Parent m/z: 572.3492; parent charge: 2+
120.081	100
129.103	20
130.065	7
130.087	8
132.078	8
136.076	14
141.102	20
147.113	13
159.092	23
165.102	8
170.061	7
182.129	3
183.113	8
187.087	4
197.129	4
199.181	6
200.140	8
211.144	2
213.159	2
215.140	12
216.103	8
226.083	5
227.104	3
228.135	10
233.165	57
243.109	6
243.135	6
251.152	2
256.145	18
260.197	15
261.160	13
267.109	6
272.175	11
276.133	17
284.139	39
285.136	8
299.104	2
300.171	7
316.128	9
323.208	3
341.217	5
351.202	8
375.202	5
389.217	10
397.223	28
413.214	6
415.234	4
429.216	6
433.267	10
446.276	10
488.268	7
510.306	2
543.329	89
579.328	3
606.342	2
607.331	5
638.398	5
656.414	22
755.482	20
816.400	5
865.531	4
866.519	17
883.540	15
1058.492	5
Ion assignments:
  120.081 imm F
  129.103 y1-H2O
  130.087 y1-NH3
  147.113 y1
  159.092 imm W
  200.140 int(QV-CO)
  211.144 int(LP)
  213.159 int(VL)
  228.135 int(QV)
  233.165 a2
  256.145 int(PW-CO)
  260.197 y2
  261.160 b2
  272.175 int(WL-CO)
  276.133 int(FQ)
  284.139 int(PW)
  300.171 int(WL)
  341.217 int(QVL)
  375.202 int(FQV)
  389.217 b3
  397.223 int(LPW)
  446.276 y3
  510.306 int(LPWL)
  543.329 y4
  656.414 y5
  755.482 y6
  866.519 y7-NH3
  883.540 y7
Best match: LFQVLPWLK (very high)
Mods: none | Elemental formula: C59H90N12O11 | Calculated monoisotopic mass: 1142.6852 Da | Explained intensity: 72% | Bonds covered: 7 of 8 | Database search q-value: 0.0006 | Protein: Complement factor B (CFB, P00751) | Taxon: Homo sapiens | Specificity: one end was not made by the enzyme | Order not fixed by the main ion series: L1-F2

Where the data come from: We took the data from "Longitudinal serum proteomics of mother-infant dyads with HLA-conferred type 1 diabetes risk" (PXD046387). Sample source (organism): Homo sapiens. Recorded for this sample: material: serum; clinical group: HLA-conferred type 1 diabetes risk. Digested with trypsin. Setup: Q Exactive HF, HCD.